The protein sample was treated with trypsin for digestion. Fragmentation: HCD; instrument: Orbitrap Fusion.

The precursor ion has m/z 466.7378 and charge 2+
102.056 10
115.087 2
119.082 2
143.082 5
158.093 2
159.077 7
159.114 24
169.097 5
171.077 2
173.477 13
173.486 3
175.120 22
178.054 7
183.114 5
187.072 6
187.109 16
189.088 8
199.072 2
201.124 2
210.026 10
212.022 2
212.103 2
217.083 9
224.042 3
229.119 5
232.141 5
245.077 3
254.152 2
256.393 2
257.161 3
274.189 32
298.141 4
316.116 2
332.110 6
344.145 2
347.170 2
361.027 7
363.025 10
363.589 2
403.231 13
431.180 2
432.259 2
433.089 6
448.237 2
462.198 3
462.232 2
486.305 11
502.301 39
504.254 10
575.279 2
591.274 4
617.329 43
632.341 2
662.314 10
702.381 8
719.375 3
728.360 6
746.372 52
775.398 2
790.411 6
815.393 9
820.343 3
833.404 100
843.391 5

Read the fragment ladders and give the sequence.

The 2+ precursor ion, m/z 466.7378, has neutral mass 931.461 Da.

The y-ion series, read from the C-terminus, with a start of 19.018 (water plus a proton):
y1 175.120: +156.102 = R
y2 274.189: +99.069 = V
y3 403.231: +129.042 = E
y4 502.301: +99.070 = V
y5 617.329: +115.028 = D
y6 746.372: +129.043 = E
y7 833.404: +87.032 = S
Beyond the last y ion, up to the whole peptide (MH+): 99.06 = V

b series, N-terminal end first, starting from the mass of a proton (1.007):
b2 187.109: +186.102 = a mass that would fit S + V
b4 431.180: +244.071 = a mass that would fit D + E, or M(+15.99) + P

The matched sequence, VSEDVEVR, has a theoretical mass of 931.461 Da.

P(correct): 99%
Fragment ions: y7 = 833.40; y6 = 746.37; y5 = 617.33; y4 = 502.30; y2 = 274.19; a2 = 159.11; y1 = 175.12; b2 = 187.11; y3 = 403.23; imm. E = 102.06; y7-H2O = 815.39; internal SE = 217.08; internal SE-CO = 189.09; y6-H2O = 728.36; internal SED = 332.11; b2-H2O = 169.10; internal VE = 229.12; b3-H2O = 298.14; internal ED = 245.08; y2-NH3 = 257.16; y1-NH3 = 158.09; internal EDV = 344.15; internal SE-H2O = 199.07; internal VE-CO = 201.12; b4 = 431.18